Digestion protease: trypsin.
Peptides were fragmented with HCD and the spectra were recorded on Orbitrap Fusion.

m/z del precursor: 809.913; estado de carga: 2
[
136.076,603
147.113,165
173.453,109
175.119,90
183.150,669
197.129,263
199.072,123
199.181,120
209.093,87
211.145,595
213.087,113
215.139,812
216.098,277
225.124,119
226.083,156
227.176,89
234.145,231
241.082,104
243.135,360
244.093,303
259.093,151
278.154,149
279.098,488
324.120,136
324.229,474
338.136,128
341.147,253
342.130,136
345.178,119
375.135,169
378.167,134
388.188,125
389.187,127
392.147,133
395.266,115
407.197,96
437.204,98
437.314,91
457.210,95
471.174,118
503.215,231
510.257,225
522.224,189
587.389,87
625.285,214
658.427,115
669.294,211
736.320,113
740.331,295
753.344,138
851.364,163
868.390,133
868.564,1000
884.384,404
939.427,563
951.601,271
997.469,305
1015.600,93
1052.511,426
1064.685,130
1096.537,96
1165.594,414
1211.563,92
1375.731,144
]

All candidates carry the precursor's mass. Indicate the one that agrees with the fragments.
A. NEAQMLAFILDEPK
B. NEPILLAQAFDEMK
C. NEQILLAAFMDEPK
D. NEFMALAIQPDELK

Which one? B, NEPILLAQAFDEMK.

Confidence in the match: secure, 99%
Fragment assignments:
* 147.113 = y1
* 278.154 = y2
* 407.197 = y3
* 522.224 = y4
* 669.294 = y5
* 740.331 = y6
* 868.390 = y7
* 939.427 = y8
* 1052.511 = y9
* 1165.594 = y10
* 1375.731 = y12
* 244.093 = b2
* 341.147 = b3
* 389.187 = y3-H2O
* 851.364 = y7-NH3
* 226.083 = b2-H2O
* 324.120 = b3-NH3
* 437.204 = b4-NH3
* 216.098 = a2
* 324.229 = int. PIL
* 392.147 = int. FDE
* 437.314 = int. PILL
Another precursor seems to contribute: ELYDVIMQDFESK, 2+, precursor 808.88. Ions: y2 234.145, b2 243.135, y4 510.257, y5 625.285, y6 753.344, y7 884.384, y8 997.469, y9 1096.537, y10 1211.563